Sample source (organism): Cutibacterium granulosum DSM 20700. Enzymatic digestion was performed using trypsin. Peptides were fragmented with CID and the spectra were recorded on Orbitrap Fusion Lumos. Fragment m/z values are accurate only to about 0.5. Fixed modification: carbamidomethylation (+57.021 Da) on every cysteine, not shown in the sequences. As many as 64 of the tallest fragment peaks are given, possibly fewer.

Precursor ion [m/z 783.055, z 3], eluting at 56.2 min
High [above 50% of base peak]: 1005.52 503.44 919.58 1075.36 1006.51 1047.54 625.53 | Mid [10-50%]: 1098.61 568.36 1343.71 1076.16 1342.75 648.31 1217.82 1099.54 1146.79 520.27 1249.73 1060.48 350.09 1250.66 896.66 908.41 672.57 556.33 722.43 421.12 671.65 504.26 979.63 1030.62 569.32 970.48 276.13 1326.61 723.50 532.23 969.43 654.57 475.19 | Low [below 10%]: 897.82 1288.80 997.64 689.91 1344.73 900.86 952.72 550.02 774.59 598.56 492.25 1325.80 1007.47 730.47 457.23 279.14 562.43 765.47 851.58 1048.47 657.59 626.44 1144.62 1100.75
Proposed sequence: VVDEINKGNEPFPGEAFLDEK
Probability correct: 99%
Modifications: none
Molecular formula: C105H159N25O36
Cleavages seen: 11 of 20
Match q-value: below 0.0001
Observed mass: 2346.143 Da
Order not fixed by the main ion series: D3-I5, N6-N9, A16-F17, L18-D19, E20-K21
Identified fragments: 276.13 y2 | 503.44 y9++ | 504.26 y4 | 550.02 b10++ | 556.33 b5 | 598.56 b11++ | 625.53 y11++ | 689.91 y12++ | 722.43 y6 | 851.58 y7 | 896.66 y16++ | 908.41 y8 | 969.43 b9 | 1005.52 y9 | 1006.51 y9 iso1 | 1075.36 y19++ | 1098.61 b10 | 1099.54 b10 iso1 | 1249.73 y11 | 1250.66 y11 iso1 | 1342.75 b12